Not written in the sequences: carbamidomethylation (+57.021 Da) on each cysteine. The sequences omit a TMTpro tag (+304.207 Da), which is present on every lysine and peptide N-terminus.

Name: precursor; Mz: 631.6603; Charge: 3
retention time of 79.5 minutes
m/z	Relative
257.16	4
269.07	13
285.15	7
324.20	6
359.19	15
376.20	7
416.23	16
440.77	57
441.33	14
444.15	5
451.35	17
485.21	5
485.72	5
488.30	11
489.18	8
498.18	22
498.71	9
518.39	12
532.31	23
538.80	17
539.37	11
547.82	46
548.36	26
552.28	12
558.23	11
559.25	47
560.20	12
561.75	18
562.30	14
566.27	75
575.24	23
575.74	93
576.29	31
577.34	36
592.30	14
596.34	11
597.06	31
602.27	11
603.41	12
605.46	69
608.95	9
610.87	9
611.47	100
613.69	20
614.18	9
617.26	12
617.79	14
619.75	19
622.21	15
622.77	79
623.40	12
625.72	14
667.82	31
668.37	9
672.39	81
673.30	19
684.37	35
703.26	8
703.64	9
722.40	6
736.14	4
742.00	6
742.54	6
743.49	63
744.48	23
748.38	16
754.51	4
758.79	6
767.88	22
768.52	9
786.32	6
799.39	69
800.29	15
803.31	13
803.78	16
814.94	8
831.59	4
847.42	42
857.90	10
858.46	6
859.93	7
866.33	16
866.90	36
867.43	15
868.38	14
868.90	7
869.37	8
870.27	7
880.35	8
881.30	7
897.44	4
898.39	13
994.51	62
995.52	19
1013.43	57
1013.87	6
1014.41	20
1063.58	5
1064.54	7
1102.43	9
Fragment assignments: 359.19 = y3; 488.30 = y4; 559.25 = y5; 672.39 = y6; 743.49 = y7; 440.77 = y8²⁺; 498.18 = y9²⁺; 547.82 = y10²⁺; 605.46 = y11²⁺; 684.37 = b3; 799.39 = b4; 898.39 = b5; 1013.43 = b6; 575.74 = b7²⁺; 611.47 = b8²⁺; 667.82 = b9²⁺; 703.64 = b10²⁺; 767.88 = b11²⁺; 803.31 = b12²⁺; 859.93 = b13²⁺; 602.27 = b8-H2O²⁺; 625.72 = prec-H2O³⁺; 560.20 = y5+i; 673.30 = y6+i; 800.29 = b4+i
Putative peptide: TYDDVDHALAEALR (0.99)
Source protein: Excreted virulence factor EspC, type VII ESX diderm (KY5_4661c, A0A291QDA7) | Residues: 80-93 | Organism: Streptomyces formicae

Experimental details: Sample species: Streptomyces formicae. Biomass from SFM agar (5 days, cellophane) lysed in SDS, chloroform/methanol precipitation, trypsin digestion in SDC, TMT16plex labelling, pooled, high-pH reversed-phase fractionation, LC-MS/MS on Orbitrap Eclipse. The sample: material: whole-cell biomass; medium: SFM agar; time: 5 days growth. The digest was prepared with trypsin. Setup: Orbitrap Eclipse, CID. MS2 resolution: low (0.5 m/z tolerance).